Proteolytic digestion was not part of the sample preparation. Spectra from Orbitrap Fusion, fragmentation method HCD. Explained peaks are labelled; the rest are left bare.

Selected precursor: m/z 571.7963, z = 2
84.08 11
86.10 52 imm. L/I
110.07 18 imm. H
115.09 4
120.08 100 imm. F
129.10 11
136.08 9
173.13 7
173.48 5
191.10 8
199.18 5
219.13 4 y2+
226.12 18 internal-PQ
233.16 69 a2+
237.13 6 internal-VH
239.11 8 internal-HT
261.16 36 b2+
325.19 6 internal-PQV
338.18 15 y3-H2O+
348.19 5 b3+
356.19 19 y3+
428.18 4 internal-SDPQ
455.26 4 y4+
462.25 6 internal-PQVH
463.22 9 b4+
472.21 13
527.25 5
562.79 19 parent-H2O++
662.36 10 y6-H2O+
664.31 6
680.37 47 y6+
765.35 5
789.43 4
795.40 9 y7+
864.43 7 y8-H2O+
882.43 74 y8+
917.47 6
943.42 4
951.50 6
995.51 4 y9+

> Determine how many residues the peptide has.
A total of 10 residues.

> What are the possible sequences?
FLSDPQVHTV (firm)

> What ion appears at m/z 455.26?
mz=455.26; ion=y4+; description=the last 4 residues (VHTV), charge 1+

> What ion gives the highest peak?
The annotation at m/z 120.08 is imm. F, which stands for the immonium ion of phenylalanine.

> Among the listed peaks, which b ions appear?
b2, b3 and b4.